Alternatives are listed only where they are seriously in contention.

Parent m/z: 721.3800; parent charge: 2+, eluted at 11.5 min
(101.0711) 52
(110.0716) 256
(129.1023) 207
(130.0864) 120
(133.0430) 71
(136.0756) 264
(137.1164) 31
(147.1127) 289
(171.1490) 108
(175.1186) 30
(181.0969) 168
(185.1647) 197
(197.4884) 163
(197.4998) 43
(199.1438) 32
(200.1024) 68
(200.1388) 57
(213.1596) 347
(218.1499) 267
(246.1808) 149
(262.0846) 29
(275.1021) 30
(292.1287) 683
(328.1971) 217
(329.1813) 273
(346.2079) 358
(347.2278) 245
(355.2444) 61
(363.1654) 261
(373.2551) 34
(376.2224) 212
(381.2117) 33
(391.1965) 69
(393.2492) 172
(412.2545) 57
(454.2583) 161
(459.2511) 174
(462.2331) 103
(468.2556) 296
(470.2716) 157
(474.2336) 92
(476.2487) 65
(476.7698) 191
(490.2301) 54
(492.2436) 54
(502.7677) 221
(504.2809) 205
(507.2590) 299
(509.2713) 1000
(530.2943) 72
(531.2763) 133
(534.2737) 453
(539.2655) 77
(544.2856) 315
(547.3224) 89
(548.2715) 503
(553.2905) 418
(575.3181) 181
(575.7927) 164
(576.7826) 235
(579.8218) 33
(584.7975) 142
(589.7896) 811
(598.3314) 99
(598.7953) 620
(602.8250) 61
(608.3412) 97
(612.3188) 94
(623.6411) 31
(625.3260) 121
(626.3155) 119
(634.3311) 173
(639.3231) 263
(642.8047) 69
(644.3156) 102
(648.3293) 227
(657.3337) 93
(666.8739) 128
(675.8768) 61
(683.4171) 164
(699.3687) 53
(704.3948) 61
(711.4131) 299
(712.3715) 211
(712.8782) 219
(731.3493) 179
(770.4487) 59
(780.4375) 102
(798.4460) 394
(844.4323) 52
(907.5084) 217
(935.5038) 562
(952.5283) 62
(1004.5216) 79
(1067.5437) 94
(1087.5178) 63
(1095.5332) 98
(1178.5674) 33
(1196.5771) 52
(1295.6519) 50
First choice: VVRDQISHC(cam)TVK
Probability correct: 0.99
Mods: carbamidomethylation on C9 | Elemental formula: C60H104N20O19S | Intensity explained: 47% | Order taken from the database: none
Fragment assignments: 589.7896 b10-H2O++; 598.7953 b10++; 935.5038 b8; 548.2715 b9++; 798.4460 b7; 507.2590 y4; 711.4131 b6; 468.2556 b8++; 147.1127 y1; 329.1813 QIS internal; 639.3231 b11-H2O++; 110.0716 imm. H; 347.2278 y3; 648.3293 b11++; 712.8782 parent-H2O++ isotope; 907.5084 a8; 712.3715 parent-H2O++; 129.1023 y1-H2O; 731.3493 y6; 459.2511 b8-H2O++; 683.4171 a6; 470.2716 b4; 246.1808 y2; 130.0864 y1-NH3; 171.1490 a2; 644.3156 y5; 780.4375 b7-H2O; 598.3314 b5; 1095.5332 b9; 1067.5437 a9; 539.2655 b9-H2O++; 133.0430 imm. C(cam); 1087.5178 y9; 355.2444 b3; 770.4487 a7; 490.2301 y4-NH3; 844.4323 y7; 1196.5771 b10; 101.0711 imm. Q; 1295.6519 b11; 1178.5674 b10-H2O; 199.1438 b2; 262.0846 C(cam)T internal

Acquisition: The sample under study is from Homo sapiens. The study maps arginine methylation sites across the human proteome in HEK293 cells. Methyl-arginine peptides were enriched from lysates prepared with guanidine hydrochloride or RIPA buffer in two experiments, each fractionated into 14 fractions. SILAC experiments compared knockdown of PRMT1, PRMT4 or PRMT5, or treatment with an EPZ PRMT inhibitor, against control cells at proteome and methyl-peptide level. Conditions of this sample: strain: HEK293; material: cells; extract: total proteome; method: SILAC labelling; fraction: 04. Proteolytic enzyme: trypsin. Fragmented by HCD.